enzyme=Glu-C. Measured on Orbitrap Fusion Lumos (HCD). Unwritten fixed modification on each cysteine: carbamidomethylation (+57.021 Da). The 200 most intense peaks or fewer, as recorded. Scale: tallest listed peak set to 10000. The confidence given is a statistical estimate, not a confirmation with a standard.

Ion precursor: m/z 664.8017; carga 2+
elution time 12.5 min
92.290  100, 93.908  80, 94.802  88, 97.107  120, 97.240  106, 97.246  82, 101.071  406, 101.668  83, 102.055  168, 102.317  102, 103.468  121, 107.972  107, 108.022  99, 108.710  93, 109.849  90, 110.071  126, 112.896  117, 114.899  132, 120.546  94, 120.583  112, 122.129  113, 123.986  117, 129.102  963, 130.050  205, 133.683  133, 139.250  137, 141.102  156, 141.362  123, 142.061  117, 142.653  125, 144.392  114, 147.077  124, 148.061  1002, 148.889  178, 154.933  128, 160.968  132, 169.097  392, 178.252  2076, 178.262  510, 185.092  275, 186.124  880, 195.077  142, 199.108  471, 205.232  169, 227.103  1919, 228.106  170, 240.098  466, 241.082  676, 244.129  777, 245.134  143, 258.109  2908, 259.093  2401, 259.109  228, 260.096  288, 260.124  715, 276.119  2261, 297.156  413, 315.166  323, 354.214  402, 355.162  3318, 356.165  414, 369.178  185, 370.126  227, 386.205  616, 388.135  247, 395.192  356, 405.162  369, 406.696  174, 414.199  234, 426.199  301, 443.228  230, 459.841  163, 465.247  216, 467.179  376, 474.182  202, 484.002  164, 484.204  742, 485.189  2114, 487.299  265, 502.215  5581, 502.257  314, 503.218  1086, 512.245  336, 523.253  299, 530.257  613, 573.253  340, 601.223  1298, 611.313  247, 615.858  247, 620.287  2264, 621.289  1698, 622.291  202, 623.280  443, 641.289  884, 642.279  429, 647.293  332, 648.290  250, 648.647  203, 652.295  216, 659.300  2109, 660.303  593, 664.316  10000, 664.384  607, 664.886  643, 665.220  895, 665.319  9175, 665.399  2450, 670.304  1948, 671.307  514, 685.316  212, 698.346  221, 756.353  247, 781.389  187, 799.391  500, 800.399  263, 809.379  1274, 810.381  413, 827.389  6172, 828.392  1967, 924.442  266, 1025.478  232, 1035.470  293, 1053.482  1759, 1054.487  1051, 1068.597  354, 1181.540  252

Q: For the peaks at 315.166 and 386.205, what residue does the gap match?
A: The step is 71.039; alanine (A) has residue mass 71.037 and matches it.

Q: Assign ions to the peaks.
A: Q immonium at 101.071; E immonium at 102.055; y1-H2O at 130.050; y1 at 148.061; b2-NH3 at 169.097; b2 at 186.124; internal EP-CO at 199.108; internal EP at 227.103; internal EP+i at 228.106; y2-H2O at 258.109; y2-NH3 at 259.093; y2-H2O+i at 259.109; y2-NH3+i at 260.096; y2 at 276.119; b3-H2O at 297.156; b3 at 315.166; internal PEQ at 355.162; internal PEQ+i at 356.165; b4-NH3 at 369.178; b4 at 386.205; y3-NH3 at 388.135; internal EPAP at 395.192; y3 at 405.162; b9^2 at 414.199; b5-NH3 at 426.199; b5 at 443.228; y4-H2O at 484.204; y4-NH3 at 485.189; y4 at 502.215; y4+i at 503.218; b6-H2O at 512.245; internal PAPEQ at 523.253; b6 at 530.257; y5 at 573.253; b7-H2O at 641.289; b7-NH3 at 642.279; y6-H2O at 652.295; b7 at 659.300; b7+i at 660.303; y6 at 670.304; y6+i at 671.307; b8 at 756.353; a9 at 799.391; a9+i at 800.399; b9-H2O at 809.379; b9-H2O+i at 810.381; b9 at 827.389; b9+i at 828.392; b10 at 924.442; b11-H2O at 1035.470; b11 at 1053.482; b11+i at 1054.487; b12 at 1181.540

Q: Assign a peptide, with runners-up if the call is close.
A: GKEAGSEPAPEQE, firm

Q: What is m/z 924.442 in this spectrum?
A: m/z 924.442 is b10: the first 10 residues (GKEAGSEPAP), charge 1+.

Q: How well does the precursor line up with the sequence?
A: Against the calculated m/z of 664.8019, the error is -0.3 ppm.

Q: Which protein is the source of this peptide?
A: Pre-mRNA 3'-end-processing factor FIP1 (FIP1L1, Q6UN15), residues 574 to 586.

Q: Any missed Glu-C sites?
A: 2, located after E3 and E11.